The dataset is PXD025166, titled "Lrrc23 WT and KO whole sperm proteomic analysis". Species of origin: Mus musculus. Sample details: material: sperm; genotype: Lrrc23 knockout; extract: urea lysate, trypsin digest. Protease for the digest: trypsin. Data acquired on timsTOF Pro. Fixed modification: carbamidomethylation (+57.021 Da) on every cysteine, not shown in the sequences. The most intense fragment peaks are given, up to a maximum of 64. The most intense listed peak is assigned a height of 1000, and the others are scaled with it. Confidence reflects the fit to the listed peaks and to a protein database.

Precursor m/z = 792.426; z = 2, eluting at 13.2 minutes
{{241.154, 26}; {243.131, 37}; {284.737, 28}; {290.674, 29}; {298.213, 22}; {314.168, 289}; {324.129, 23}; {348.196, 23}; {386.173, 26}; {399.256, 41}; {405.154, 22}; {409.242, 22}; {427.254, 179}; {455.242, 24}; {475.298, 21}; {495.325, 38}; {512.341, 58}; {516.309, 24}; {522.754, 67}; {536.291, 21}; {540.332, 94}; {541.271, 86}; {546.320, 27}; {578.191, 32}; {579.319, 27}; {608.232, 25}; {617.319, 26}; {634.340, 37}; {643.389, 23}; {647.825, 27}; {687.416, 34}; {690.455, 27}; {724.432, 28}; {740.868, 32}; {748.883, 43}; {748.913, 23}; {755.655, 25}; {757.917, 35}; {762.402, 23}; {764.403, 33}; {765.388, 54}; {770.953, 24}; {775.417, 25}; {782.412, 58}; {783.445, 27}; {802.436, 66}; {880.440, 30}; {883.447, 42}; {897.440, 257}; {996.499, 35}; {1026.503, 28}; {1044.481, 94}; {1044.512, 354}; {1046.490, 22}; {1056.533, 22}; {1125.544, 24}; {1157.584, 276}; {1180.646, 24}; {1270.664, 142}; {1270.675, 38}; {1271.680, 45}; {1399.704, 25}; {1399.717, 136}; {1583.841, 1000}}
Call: ALELLFDQLHEGAK, high
Modifications: none | Calculated mass: 1582.8355 Da | Source protein: Protein-L-isoaspartate(D-aspartate) O-methyltransferase (Pcmt1, P23506) | Position in protein: 68-81 | Residues whose order the peaks leave open: A1-L2, Q8-L9, E11-K14
Fragment matches: b3 (314.168), internal HEG (324.129), a4 (399.256), b4-18 (409.242), b4 (427.254), a5 (512.341), y9^2 (522.754), b5 (540.332), y5 (541.271), b6 (687.416), y7-18 (764.403), y7-17 (765.388), y7 (782.412), b7 (802.436), y8 (897.440), y9-18 (1026.503), y9 (1044.512), y10 (1157.584), b10 (1180.646), y11 (1270.675), y11 isotope (1271.680), y12 (1399.717), parent (1583.841)